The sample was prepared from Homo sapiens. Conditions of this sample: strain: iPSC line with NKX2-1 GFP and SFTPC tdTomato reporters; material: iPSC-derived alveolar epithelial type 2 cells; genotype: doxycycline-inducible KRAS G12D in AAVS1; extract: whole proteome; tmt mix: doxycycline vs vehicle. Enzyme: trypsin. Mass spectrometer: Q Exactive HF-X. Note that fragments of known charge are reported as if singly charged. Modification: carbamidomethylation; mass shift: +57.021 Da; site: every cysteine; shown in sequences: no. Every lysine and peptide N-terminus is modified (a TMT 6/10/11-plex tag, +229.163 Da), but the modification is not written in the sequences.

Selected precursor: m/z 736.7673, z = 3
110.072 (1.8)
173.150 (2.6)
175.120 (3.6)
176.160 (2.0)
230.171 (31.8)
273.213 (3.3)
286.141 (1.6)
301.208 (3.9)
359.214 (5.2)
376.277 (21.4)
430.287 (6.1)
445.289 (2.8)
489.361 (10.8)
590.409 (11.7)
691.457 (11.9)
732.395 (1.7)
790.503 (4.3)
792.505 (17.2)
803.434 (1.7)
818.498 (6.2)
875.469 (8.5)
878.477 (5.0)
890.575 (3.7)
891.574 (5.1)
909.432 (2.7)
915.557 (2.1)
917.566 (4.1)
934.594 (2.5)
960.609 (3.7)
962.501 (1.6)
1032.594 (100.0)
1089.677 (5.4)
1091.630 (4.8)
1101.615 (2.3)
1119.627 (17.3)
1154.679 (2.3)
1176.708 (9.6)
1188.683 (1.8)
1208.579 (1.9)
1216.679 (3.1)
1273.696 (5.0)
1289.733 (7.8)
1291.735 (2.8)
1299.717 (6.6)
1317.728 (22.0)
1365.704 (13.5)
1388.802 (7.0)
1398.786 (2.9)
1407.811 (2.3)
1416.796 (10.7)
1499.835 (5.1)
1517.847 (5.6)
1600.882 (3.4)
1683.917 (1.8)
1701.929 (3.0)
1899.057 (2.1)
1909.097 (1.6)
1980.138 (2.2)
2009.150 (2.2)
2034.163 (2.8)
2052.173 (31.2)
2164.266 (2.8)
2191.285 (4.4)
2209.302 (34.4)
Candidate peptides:
1. ACKVDSPTVTTTLK | firm
Mods: only the fixed ones
Intensity explained: 68%
Measured neutral mass: 2207.280 Da
Fragment matches: {"whole tag": 230.171, "a1": 273.213, "internal SPT": 286.141, "b1": 301.208, "y1": 376.277, "y2": 489.361, "y3": 590.409, "y4": 691.457, "internal CKVD": 732.395, "a3": 790.503, "y5": 792.505, "b3": 818.498, "y6": 891.574, "b4": 917.566, "b5": 1032.594, "y8": 1089.677, "a6": 1091.630, "b6-H2O": 1101.615, "b6": 1119.627, "y9": 1176.708, "a7": 1188.683, "b7": 1216.679, "a8": 1289.733, "y10": 1291.735, "b8-H2O": 1299.717, "b8": 1317.728, "a9": 1388.802, "b9-H2O": 1398.786, "b9": 1416.796, "b10-H2O": 1499.835, "b10": 1517.847, "b11-H2O": 1600.882, "b12-H2O": 1701.929}